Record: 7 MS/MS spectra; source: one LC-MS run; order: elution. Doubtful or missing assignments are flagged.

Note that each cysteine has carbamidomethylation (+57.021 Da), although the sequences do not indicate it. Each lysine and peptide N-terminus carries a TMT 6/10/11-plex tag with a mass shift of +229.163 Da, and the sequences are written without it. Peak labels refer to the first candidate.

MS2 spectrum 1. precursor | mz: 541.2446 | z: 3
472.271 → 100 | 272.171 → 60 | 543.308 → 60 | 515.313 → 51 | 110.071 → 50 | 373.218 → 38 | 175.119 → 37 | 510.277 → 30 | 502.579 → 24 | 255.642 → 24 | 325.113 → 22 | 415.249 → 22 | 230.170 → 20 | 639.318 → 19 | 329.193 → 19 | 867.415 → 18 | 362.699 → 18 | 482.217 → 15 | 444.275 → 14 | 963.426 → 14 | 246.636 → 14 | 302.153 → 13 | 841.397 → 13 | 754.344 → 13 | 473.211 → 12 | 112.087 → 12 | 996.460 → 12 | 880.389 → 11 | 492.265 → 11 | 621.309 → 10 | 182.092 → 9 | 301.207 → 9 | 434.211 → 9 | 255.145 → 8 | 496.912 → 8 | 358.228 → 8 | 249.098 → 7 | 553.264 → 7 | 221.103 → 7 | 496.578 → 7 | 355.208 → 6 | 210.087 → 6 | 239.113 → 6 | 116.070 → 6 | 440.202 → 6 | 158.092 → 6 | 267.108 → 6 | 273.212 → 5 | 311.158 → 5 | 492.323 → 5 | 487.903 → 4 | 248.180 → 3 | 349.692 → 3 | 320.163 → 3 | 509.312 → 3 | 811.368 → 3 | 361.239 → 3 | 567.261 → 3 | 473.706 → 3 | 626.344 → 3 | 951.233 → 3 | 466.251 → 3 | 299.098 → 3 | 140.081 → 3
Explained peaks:
| m/z | ion |
|---|---|
| 175.119 | y(1) |
| 272.171 | y(2) |
| 373.218 | y(3) |
| 510.277 | y(4) |
| 255.642 | y(4) 2+ |
| 639.318 | y(5) |
| 320.163 | y(5) 2+ |
| 754.344 | y(6) |
| 301.207 | b(1) |
| 358.228 | b(2) |
| 415.249 | b(3) |
| 472.271 | b(4) |
| 543.308 | b(5) |
| 158.092 | y(1)-NH3 |
| 255.145 | y(2)-NH3 |
| 355.208 | y(3)-H2O |
| 492.265 | y(4)-H2O |
| 246.636 | y(4)-H2O 2+ |
| 621.309 | y(5)-H2O |
| 311.158 | y(5)-H2O 2+ |
| 880.389 | y(8)-H3PO4 |
| 626.344 | b(6)-H2O |
| 273.212 | a(1) |
| 444.275 | a(4) |
| 515.313 | a(5) |
| 221.103 | internal-HT-H2O |
| 239.113 | internal-HT |
| 249.098 | internal-EH-H2O |
| 267.108 | internal-EH |
| 110.071 | imm(H) |
| 112.087 | imm(R-NH3) |
| 230.170 | intact tag |
Peptide: AGGGATS[+79.9663]GDEHTPR
Conf.: fairly confident, 90%
Not ruled out: AGGGAT[+79.9663]SGDEHTPR (doubtful, 10%)
Molecular formula: C59[13C]4H102N20[15N]O27P; Share of listed intensity explained: 71%; Backbone bonds with an ion: 11 of 13; Organism: Chlamydomonas reinhardtii

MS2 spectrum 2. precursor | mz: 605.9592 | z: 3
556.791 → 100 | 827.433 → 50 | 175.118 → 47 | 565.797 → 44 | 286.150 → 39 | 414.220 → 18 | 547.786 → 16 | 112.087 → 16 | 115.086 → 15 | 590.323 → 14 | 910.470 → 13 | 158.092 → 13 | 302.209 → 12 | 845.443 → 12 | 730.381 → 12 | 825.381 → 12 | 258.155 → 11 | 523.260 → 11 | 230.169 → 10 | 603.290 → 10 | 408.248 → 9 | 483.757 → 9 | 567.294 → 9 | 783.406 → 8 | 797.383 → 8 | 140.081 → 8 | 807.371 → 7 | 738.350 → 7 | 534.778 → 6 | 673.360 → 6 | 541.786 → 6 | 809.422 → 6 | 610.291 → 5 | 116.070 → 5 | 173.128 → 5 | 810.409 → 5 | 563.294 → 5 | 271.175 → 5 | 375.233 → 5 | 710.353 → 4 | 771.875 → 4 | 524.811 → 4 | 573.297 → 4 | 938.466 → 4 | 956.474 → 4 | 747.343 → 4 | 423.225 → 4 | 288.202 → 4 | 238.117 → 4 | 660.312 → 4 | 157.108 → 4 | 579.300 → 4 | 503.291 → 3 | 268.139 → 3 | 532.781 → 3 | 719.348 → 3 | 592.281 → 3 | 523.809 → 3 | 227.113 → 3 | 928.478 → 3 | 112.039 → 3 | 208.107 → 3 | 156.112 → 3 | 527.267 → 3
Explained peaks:
| m/z | ion |
|---|---|
| 175.118 | y(1) |
| 302.209 | y(3) 2+ |
| 408.248 | y(5) 2+ |
| 603.290 | b(5) |
| 660.312 | b(6) |
| 747.343 | b(7) |
| 157.108 | y(1)-H2O |
| 158.092 | y(1)-NH3 |
| 719.348 | a(7) |
| 573.297 | prec-H3PO4 3+ |
| 112.087 | imm(R-NH3) |
| 230.169 | intact tag |
Peptide: SGGGDGSSS[+79.9663]PDAKR
Conf.: leaning, 70%
Not ruled out: SGGGDGSS[+79.9663]SPDAKR (doubtful, 15%)
Organism: Chlamydomonas reinhardtii

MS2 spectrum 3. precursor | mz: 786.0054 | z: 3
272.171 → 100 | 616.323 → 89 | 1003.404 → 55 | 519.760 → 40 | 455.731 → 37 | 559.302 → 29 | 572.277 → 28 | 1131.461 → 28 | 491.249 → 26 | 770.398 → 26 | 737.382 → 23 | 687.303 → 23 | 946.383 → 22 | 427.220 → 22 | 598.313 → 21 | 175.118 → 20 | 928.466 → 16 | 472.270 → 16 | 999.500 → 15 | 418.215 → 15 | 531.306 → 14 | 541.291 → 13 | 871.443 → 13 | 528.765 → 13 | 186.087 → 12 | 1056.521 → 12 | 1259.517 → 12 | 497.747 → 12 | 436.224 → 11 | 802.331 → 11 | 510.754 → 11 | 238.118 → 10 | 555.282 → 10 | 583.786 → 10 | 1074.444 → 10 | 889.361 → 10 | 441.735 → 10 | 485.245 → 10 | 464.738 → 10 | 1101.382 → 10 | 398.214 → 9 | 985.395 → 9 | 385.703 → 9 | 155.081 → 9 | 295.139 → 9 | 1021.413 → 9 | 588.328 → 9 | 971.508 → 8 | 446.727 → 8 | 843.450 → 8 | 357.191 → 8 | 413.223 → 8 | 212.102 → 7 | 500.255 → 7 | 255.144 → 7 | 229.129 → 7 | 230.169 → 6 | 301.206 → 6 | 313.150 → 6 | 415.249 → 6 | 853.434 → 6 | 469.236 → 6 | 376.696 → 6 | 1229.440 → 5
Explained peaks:
| m/z | ion |
|---|---|
| 175.118 | y(1) |
| 272.171 | y(2) |
| 1101.382 | y(11) |
| 1229.440 | y(13) |
| 301.206 | b(1) |
| 415.249 | b(3) |
| 472.270 | b(4) |
| 559.302 | b(5) |
| 616.323 | b(6) |
| 770.398 | b(8) |
| 871.443 | b(9) |
| 928.466 | b(10) |
| 999.500 | b(11) |
| 1056.521 | b(12) |
| 255.144 | y(2)-NH3 |
| 398.214 | y(4)-H3PO4 |
| 485.245 | y(5)-H3PO4 |
| 572.277 | y(6)-H3PO4 |
| 687.303 | y(7)-H3PO4 |
| 802.331 | y(8)-H3PO4 |
| 889.361 | y(9)-H3PO4 |
| 946.383 | y(10)-H3PO4 |
| 1003.404 | y(11)-H3PO4 |
| 1074.444 | y(12)-H3PO4 |
| 1131.461 | y(13)-H3PO4 |
| 1259.517 | y(15)-H3PO4 |
| 541.291 | b(5)-H2O |
| 598.313 | b(6)-H2O |
| 853.434 | b(9)-H2O |
| 531.306 | a(5) |
| 588.328 | a(6) |
| 843.450 | a(9) |
| 971.508 | a(11) |
| 155.081 | internal-GP |
| 186.087 | internal-GAG |
| 212.102 | internal-GPG |
| 313.150 | internal-GPGT |
| 230.169 | intact tag |
Peptide: AGGGSGPGTGAGAGAGGSDDSSGS[+79.9663]PR
Conf.: fairly confident, 95%
Molecular formula: C85[13C]4H144N30[15N]O42P; Share of listed intensity explained: 67%; Backbone bonds with an ion: 14 of 25; Organism: Chlamydomonas reinhardtii

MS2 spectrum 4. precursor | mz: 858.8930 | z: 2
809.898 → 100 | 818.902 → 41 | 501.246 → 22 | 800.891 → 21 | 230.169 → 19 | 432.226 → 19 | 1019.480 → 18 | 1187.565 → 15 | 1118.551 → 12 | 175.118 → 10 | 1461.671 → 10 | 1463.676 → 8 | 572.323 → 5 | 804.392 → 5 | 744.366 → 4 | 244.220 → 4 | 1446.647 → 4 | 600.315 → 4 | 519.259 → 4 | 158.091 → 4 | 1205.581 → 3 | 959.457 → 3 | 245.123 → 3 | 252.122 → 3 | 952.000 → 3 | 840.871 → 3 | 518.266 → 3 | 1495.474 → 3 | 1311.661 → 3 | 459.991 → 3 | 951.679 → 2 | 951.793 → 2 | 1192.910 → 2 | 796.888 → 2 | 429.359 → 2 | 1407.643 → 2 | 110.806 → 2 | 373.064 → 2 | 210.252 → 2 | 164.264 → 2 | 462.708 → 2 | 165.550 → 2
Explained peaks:
| m/z | ion |
|---|---|
| 175.118 | y(1) |
| 518.266 | y(5) |
| 804.392 | y(9) |
| 1019.480 | y(12) |
| 1118.551 | y(13) |
| 432.226 | b(2) |
| 158.091 | y(1)-NH3 |
| 245.123 | y(2)-NH3 |
| 1187.565 | y(14)-H3PO4 |
| 501.246 | b(3)-H3PO4 |
| 600.315 | b(4)-H3PO4 |
| 744.366 | b(6)-H3PO4 |
| 959.457 | b(9)-H3PO4 |
| 809.898 | prec-H3PO4 2+ |
| 230.169 | intact tag |
Peptide: SDS[+79.9663]VGSAGSAAGAQSR
Conf.: confident, 98%
Molecular formula: C61[13C]4H111N21[15N]O30P; Share of listed intensity explained: 63%; Backbone bonds with an ion: 6 of 15; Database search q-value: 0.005; Organism: Chlamydomonas reinhardtii

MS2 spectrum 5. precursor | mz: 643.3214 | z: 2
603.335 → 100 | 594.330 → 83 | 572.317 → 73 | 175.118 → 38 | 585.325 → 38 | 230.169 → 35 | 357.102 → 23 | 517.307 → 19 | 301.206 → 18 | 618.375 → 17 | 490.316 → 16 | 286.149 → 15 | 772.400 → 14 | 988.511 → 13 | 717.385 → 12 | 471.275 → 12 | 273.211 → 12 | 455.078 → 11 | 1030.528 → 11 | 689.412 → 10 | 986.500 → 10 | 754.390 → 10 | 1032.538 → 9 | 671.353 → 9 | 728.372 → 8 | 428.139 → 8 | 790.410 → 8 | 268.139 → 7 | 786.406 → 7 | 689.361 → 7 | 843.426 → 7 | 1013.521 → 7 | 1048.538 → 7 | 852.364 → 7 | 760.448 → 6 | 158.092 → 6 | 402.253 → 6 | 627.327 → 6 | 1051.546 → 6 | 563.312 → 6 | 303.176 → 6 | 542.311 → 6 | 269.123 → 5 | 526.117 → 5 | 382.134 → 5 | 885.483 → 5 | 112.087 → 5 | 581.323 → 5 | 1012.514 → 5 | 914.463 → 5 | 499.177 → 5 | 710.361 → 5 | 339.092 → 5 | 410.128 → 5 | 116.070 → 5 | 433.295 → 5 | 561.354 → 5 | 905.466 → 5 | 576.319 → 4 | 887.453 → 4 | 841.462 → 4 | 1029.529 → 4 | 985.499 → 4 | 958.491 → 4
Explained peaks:
| m/z | ion |
|---|---|
| 175.118 | y(1) |
| 303.176 | y(2) |
| 517.307 | y(4) |
| 717.385 | y(6) |
| 301.206 | b(1) |
| 402.253 | b(2) |
| 158.092 | y(1)-NH3 |
| 286.149 | y(2)-NH3 |
| 786.406 | y(7)-H3PO4 |
| 887.453 | y(8)-H3PO4 |
| 471.275 | b(3)-H3PO4 |
| 542.311 | b(4)-H3PO4 |
| 671.353 | b(5)-H3PO4 |
| 772.400 | b(6)-H3PO4 |
| 852.364 | b(6)-H2O |
| 885.483 | b(7)-H3PO4 |
| 273.211 | a(1) |
| 594.330 | prec-H3PO4 2+ |
| 112.087 | imm(R-NH3) |
| 230.169 | intact tag |
Peptide: ATS[+79.9663]AETIQR
Conf.: confident, 99%
Molecular formula: C47[13C]4H90N14[15N]O21P; Share of listed intensity explained: 38%; Backbone bonds with an ion: 6 of 8; Organism: Chlamydomonas reinhardtii

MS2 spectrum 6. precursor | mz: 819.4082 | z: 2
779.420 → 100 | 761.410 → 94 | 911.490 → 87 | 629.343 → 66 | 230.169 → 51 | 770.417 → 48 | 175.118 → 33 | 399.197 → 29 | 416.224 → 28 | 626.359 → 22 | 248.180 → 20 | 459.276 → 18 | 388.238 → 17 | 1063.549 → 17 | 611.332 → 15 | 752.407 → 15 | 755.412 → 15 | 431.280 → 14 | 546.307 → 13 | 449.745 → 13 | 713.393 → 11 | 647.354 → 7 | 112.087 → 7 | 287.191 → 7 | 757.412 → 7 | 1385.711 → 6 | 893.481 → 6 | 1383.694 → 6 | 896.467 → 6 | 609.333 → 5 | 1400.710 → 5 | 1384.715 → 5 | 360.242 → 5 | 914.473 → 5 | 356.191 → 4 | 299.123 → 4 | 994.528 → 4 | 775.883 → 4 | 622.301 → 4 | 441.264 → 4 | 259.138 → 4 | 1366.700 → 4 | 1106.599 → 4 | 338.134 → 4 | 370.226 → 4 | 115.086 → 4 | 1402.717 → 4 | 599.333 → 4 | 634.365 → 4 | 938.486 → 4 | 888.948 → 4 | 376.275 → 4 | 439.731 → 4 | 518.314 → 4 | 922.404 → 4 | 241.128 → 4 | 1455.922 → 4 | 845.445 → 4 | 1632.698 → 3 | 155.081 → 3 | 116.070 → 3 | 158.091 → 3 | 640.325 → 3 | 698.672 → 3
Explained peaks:
| m/z | ion |
|---|---|
| 175.118 | y(1) |
| 416.224 | y(4) |
| 626.359 | y(6) |
| 713.393 | y(7) |
| 911.490 | y(9) |
| 287.191 | b(1) |
| 388.238 | b(2) |
| 459.276 | b(3) |
| 546.307 | b(4) |
| 158.091 | y(1)-NH3 |
| 399.197 | y(4)-NH3 |
| 609.333 | y(6)-NH3 |
| 893.481 | y(9)-H2O |
| 994.528 | y(10)-H3PO4 |
| 370.226 | b(2)-H2O |
| 441.264 | b(3)-H2O |
| 629.343 | b(5)-H3PO4 |
| 914.473 | b(8)-H3PO4 |
| 360.242 | a(2) |
| 431.280 | a(3) |
| 518.314 | a(4) |
| 770.417 | prec-H3PO4 2+ |
| 155.081 | internal-PG |
| 112.087 | imm(R-NH3) |
| 230.169 | intact tag |
Peptide: GTAST[+79.9663]PTSPLPGSR
Conf.: fairly confident, 90%
Molecular formula: C63[13C]4H114N18[15N]O26P; Share of listed intensity explained: 54%; Backbone bonds with an ion: 9 of 13; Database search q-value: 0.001; Organism: Chlamydomonas reinhardtii

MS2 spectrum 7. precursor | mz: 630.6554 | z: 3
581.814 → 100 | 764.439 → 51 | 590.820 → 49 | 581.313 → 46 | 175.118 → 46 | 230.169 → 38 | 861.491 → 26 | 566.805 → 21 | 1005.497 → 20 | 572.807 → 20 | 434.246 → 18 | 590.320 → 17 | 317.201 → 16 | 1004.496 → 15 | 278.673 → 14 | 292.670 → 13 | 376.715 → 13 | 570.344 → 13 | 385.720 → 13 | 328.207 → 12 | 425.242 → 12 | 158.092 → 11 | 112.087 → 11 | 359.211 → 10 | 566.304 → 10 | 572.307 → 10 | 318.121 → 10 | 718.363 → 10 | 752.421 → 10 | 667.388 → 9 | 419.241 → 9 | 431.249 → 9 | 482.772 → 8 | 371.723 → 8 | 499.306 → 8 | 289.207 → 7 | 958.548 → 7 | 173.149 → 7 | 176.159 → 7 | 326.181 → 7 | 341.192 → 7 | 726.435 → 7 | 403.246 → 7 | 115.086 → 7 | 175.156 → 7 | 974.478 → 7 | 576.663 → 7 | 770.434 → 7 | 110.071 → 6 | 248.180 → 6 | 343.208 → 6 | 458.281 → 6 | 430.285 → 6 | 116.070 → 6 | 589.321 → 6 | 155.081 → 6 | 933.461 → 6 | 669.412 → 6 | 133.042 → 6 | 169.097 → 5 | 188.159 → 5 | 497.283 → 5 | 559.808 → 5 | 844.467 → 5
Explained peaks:
| m/z | ion |
|---|---|
| 175.118 | y(1) |
| 343.208 | y(3) |
| 317.201 | b(1) |
| 158.092 | y(1)-NH3 |
| 326.181 | y(3)-NH3 |
| 497.283 | y(5)-CH4SO |
| 667.388 | y(7)-CH4SO |
| 764.439 | y(8)-CH4SO |
| 861.491 | y(9)-CH4SO |
| 958.548 | y(10)-CH4SO |
| 292.670 | b(3)-H2O 2+ |
| 770.434 | b(5)-H3PO4 |
| 385.720 | b(5)-H3PO4 2+ |
| 434.246 | b(6)-H3PO4 2+ |
| 482.772 | b(7)-H3PO4 2+ |
| 559.808 | b(9)-H3PO4 2+ |
| 289.207 | a(1) |
| 112.087 | imm(R-NH3) |
| 230.169 | intact tag |
Peptide: SREVS[+79.9663]PPPGLAM[+15.9949]PAR
Conf.: fairly confident, 95%
Molecular formula: C75[13C]4H134N22[15N]O26PS; Share of listed intensity explained: 34%; Backbone bonds with an ion: 3 of 14; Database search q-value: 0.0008; Organism: Chlamydomonas reinhardtii

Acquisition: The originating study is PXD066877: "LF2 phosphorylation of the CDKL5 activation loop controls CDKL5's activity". Sampled organism(s): Chlamydomonas reinhardtii. Sample conditions: method: TMT 6-plex, Q Exactive Plus. Protease used: trypsin. Which fragmentation method? HCD.